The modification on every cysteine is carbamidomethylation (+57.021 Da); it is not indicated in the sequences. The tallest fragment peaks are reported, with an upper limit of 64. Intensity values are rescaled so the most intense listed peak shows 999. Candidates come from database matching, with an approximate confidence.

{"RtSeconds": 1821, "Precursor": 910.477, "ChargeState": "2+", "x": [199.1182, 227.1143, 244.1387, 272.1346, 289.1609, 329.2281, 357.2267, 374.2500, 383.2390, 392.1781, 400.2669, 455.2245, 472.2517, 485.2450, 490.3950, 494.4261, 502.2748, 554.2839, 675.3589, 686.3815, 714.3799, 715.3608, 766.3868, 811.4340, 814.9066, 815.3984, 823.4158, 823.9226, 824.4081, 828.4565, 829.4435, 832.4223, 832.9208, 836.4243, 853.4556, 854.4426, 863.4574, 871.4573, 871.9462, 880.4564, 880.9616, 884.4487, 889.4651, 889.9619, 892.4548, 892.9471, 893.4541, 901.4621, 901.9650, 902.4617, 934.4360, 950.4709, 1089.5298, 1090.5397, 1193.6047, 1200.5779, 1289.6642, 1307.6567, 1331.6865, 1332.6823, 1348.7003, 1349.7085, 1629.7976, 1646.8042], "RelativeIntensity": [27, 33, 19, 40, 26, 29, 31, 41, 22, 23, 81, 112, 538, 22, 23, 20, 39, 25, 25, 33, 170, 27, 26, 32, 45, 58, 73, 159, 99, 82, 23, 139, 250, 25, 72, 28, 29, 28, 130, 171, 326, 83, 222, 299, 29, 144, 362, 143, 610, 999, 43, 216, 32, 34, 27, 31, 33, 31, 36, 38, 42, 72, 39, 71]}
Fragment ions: 227.1143 is b2-NH3, 244.1387 is b2, 272.1346 is y2-NH3, 289.1609 is y2, 329.2281 is a3, 357.2267 is b3, 455.2245 is b4-NH3, 472.2517 is b4, 485.2450 is y4-NH3, 502.2748 is y4, 686.3815 is a6, 714.3799 is b6, 766.3868 is y6, 814.9066 is b14-NH3²⁺, 823.4158 is b14²⁺, 832.4223 is y14²⁺, 832.9208 is y14²⁺ iso1, 853.4556 is b7-NH3, 901.4621 is parent-H2O²⁺, 901.9650 is parent-NH3²⁺, 902.4617 is parent-NH3²⁺ iso1, 950.4709 is y8, 1348.7003 is y11, 1646.8042 is y14-NH3
Proposed peptide: RSLDIERPSYTNVNR (near certain)
Theoretical neutral mass: 1818.9337 Da | Bonds covered: 10 of 14 | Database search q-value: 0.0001 | Order taken from the database: I5-E6, P8-S9, Y10-T11, N12-V13

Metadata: The specimen is from Leishmania mexicana MHOM/GT/2001/U1103. Recorded for this sample: strain: MHOM/GT/2001/U1103 Cas9 T7; material: flagellar skeletons (axonemes) of promastigotes; genotype: parental (Cas9 T7); extract: detergent- and salt-insoluble flagellar skeleton fraction. Protease for the digest: trypsin. The measurements used Q Exactive as the mass spectrometer and HCD for fragmentation.